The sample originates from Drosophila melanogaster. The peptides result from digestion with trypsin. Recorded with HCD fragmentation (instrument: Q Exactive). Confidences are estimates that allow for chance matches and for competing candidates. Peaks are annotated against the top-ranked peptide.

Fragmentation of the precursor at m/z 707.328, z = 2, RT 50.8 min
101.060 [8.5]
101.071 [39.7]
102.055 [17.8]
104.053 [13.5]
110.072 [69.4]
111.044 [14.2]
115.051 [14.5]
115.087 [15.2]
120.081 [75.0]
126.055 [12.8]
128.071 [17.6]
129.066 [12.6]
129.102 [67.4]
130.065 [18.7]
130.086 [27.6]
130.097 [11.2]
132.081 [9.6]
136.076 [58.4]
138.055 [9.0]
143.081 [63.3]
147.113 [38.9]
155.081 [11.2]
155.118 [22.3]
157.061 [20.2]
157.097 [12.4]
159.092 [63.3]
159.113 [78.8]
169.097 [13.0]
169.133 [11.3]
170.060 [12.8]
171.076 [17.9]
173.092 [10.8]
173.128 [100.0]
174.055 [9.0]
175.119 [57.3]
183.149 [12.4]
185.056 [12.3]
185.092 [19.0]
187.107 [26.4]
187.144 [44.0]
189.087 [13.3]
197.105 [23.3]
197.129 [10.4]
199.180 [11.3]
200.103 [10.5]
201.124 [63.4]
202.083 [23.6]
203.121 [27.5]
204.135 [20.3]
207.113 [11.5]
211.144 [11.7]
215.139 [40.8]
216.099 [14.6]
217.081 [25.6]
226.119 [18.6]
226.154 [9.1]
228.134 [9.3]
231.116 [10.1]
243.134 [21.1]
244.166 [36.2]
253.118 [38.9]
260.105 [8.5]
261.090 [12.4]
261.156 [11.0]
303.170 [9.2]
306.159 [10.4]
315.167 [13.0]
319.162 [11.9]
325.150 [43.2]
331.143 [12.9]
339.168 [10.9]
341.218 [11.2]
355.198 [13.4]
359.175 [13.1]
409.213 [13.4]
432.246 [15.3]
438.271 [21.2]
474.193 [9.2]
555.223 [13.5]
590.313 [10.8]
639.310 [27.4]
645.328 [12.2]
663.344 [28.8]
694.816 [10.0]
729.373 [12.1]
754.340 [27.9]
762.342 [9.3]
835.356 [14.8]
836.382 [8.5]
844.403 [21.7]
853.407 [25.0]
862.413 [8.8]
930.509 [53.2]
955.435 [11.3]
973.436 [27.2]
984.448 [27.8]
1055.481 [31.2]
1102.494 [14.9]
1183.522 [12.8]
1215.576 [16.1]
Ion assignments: 175.12 -> y1 +R, 639.31 -> y5, 754.34 -> y6 +D, 853.41 -> y7 +V, 984.45 -> y8 +M, 1055.48 -> y9 +A, 231.12 -> b2 +VM, 359.18 -> b3 +Q, 836.38 -> y7-NH3, 203.12 -> a2, 101.07 -> imm. Q, 102.06 -> imm. E, 104.05 -> imm. M, 136.08 -> imm. Y
Ranking:
#1 VMQAMVDYTAER (probable, 90%)
Modifications: none
Calculated monoisotopic mass: 1412.6428 Da
Matched intensity: 17%
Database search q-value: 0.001
Protein match: Obelus (obe, Q9VF56)
Location: 1932-1943
Observed mass: 1412.641 Da